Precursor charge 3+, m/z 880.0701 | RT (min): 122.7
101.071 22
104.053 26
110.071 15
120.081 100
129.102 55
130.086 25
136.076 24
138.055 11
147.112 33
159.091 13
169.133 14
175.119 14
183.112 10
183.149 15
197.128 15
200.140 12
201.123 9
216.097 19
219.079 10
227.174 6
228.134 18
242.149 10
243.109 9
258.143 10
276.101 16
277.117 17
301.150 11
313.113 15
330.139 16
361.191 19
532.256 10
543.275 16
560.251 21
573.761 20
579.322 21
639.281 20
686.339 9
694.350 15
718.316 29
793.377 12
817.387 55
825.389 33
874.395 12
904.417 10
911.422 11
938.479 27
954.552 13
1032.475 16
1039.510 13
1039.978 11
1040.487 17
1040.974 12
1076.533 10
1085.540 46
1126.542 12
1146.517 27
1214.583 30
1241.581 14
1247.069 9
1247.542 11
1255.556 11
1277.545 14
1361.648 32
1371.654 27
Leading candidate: KGDC[Carbamidomethyl]VSAVSQNMFEFLMDRFEK (confidence 0.99)
PTMs: carbamidomethylation on C4
Molecular formula: C114H176N30O36S3
Theoretical neutral mass: 2637.2026 Da
Error: -5.3 ppm
Cleavages seen: 16 of 21
Source protein: Bromodomain-containing protein 1 (Brd1, G5E8P1)
Residues: 174-195
Measured neutral mass: 2637.188 Da
Fragment matches: 147.11 [y1+ +K], 579.32 [y4+ +RFE], 694.35 [y5+ +D], 825.39 [y6+ +M], 938.48 [y7+ +L], 1085.54 [y8+ +F], 543.28 [y8++], 1214.58 [y9+ +E], 1361.65 [y10+ +F], 911.42 [y14++], 1039.98 [y17++ +SAV], 1255.56 [y21++], 301.15 [b3+ +KGD], 560.25 [b5+ +C[Carbamidomethyl]V], 718.32 [b7+ +SA], 817.39 [b8+ +V], 904.42 [b9+ +S], 1032.48 [b10+ +Q], 1146.52 [b11+ +N], 573.76 [b11++], 639.28 [b12++ +M], 129.10 [y1-H2O+], 130.09 [y1-NH3+], 258.14 [y2-H2O+], 532.26 [a5+], 874.40 [precursor-NH3+++], 216.10 [internal SQ], 243.11 [internal QN], 277.12 [internal FE], 330.14 [internal SQN], 101.07 [immonium Q], 104.05 [immonium M], 120.08 [immonium F], 1040.49 [y17++ isotope]

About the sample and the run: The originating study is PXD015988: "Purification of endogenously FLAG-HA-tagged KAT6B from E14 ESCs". Origin (species): Mus musculus. Sample conditions: strain: E14 embryonic stem cells; material: nuclear extract; genotype: endogenous N-terminal FLAG-HA-tagged Kat6b; treatment: FLAG affinity purification, bait KAT6B; extract: anti-FLAG pull-down eluate, in-gel trypsin digest. The proteins had been digested by trypsin. Instrument: Orbitrap Fusion Lumos, HCD.